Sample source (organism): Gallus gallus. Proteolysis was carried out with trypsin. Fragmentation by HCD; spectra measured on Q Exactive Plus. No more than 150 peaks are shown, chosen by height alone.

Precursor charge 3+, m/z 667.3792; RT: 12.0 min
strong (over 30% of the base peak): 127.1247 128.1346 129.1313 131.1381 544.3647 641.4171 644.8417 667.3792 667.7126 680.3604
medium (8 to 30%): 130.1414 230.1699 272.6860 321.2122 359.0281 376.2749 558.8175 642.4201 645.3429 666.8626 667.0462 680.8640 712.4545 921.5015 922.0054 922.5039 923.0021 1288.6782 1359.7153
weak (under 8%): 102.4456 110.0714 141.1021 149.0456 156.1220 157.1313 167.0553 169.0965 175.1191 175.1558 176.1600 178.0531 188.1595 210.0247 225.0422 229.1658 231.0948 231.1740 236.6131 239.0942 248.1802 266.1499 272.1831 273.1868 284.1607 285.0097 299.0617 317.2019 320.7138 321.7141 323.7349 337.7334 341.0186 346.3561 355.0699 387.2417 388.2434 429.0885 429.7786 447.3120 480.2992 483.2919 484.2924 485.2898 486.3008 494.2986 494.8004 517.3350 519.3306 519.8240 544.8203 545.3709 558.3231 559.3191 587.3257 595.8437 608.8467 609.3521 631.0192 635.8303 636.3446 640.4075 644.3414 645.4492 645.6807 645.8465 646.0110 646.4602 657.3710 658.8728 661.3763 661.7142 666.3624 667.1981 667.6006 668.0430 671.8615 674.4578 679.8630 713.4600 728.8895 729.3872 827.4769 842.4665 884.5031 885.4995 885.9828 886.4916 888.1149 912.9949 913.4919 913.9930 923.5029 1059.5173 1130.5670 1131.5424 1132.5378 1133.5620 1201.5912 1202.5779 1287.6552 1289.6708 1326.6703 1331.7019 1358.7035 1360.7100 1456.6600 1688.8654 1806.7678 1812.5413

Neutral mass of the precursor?
Result 1999.116 Da; calc: (m/z − 1.00728) × 3.

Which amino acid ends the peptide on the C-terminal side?
That is lysine (K).

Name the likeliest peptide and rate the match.
(+229.16)-SK(+229.16)PSEEGDAPPAK(+229.16)
Confidence: 0.99

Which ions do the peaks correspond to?
y1 (376.2749); y2 (447.3120); y3 (544.3647); y3(2+) (272.6860); y4 (641.4171); y4(2+) (321.2122); y5 (712.4545); y6 (827.4769); y7 (884.5031); y11 (1326.6703); y12(2+) (842.4665); b1 (317.2019); b2 (674.4578); b2(2+) (337.7334); b4(2+) (429.7786); b5(2+) (494.2986); b6(2+) (558.8175); b7(2+) (587.3257); b8 (1288.6782); b8(2+) (644.8417); b9 (1359.7153); b9(2+) (680.3604); b10(2+) (728.8895); b5-H2O(2+) (485.2898); b8-H2O(2+) (635.8303); precursor-H2O(3+) (661.3763); precursor(3+) (667.3792); int AP-CO (141.1021); int AP (169.0965); int APP (266.1499); cleaved tag (230.1699); tag reporter (127.1247); tag reporter (128.1346); tag reporter (129.1313); tag reporter (130.1414); tag reporter (131.1381); cleaved tag 13C (231.1740); y3(2+) 13C (273.1868); y4(2+) 13C (321.7141); b5(2+) 13C (494.8004); y3 13C (545.3709); b6(2+) 13C (559.3191); y4 13C (642.4201); b8(2+) 13C (645.3429); b8(2+) 13C2 (645.8465); precursor-H2O(3+) 13C (661.7142); precursor(3+) 13C (667.7126); precursor(3+) 13C2 (668.0430); b9(2+) 13C (680.8640); y5 13C (713.4600); b10(2+) 13C (729.3872); y7 13C (885.4995); b8 13C (1289.6708); b9 13C (1360.7100)

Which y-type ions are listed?
y1, y2, y3, y4, y5, y6, y7, y11 and y12.